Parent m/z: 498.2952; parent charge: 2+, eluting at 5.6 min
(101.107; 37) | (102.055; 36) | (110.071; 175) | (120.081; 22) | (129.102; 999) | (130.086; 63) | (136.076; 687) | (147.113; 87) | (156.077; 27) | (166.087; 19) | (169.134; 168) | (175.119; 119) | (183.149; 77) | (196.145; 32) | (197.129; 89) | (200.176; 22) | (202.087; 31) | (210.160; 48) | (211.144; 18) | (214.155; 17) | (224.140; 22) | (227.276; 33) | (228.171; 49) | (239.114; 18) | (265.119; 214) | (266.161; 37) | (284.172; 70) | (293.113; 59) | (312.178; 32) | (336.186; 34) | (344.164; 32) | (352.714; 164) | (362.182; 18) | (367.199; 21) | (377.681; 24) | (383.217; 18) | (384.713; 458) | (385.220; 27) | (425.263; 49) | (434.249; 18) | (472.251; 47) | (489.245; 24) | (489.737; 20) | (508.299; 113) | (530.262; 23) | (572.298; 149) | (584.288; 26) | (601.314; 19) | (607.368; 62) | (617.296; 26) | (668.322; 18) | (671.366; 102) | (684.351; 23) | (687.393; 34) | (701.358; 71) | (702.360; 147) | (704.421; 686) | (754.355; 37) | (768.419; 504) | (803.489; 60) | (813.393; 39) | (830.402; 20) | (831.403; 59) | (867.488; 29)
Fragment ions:
- a1, 101.107
- immonium H, 110.071
- y1, 175.119
- a2, 200.176
- b2-H2O, 210.160
- b2-NH3, 211.144
- b2, 228.171
- y2, 312.178
- y5++, 336.186
- PVM[Oxidation] internal, 344.164
- y6-CH4SO++, 352.714
- y6++, 384.713
- y3, 425.263
- y7++, 434.249
- y4-CH4SO, 508.299
- y4, 572.298
- y5-CH4SO, 607.368
- y5, 671.366
- y6-CH4SO, 704.421
- y6, 768.419
- y7-CH4SO, 803.489
- y7, 867.488
Candidate peptides:
1. KVPVM[Oxidation]IHR (99%)
Elemental formula: C44H78N14O10S | Mass error: +1.2 ppm | Backbone bonds with an ion: 7 of 7 | Measured neutral mass: 994.576 Da | Residues whose order the peaks leave open: none

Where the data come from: Proteins were proteolysed with trypsin. Ion dissociation was performed by HCD.